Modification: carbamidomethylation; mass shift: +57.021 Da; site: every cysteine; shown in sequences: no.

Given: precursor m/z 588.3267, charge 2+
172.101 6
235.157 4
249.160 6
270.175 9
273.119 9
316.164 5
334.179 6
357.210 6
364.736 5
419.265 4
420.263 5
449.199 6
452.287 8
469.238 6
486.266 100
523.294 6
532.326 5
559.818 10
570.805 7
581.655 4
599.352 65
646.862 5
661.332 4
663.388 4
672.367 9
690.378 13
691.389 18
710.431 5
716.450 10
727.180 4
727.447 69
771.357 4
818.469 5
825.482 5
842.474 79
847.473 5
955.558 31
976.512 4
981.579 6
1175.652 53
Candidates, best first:
- GYLDKIPVDR [very strong, 99%]
PTMs: none; Chemical formula: C53H86N14O16; Share of listed intensity explained: 67%; Source protein: ATP synthase subunit alpha, mitochondrial (atp1, P24487); Location: 479-488; Neutral mass: 1174.639 Da
Peak labels:
486.266	y4
599.352	y5
727.447	y6
842.474	y7
955.558	y8
559.818	y9 2+
334.179	b3
449.199	b4
690.378	b6
273.119	y2-NH3
469.238	y4-NH3
710.431	y6-NH3
316.164	b3-H2O
672.367	b6-H2O

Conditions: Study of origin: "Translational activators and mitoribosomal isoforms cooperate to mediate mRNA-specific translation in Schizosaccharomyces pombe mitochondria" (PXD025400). organism=Schizosaccharomyces pombe 927. Experimental condition: material: mitochondria; extract: anti-cMyc immunoprecipitate. Proteolysis: trypsin. Mass spectrometer used: timsTOF Pro.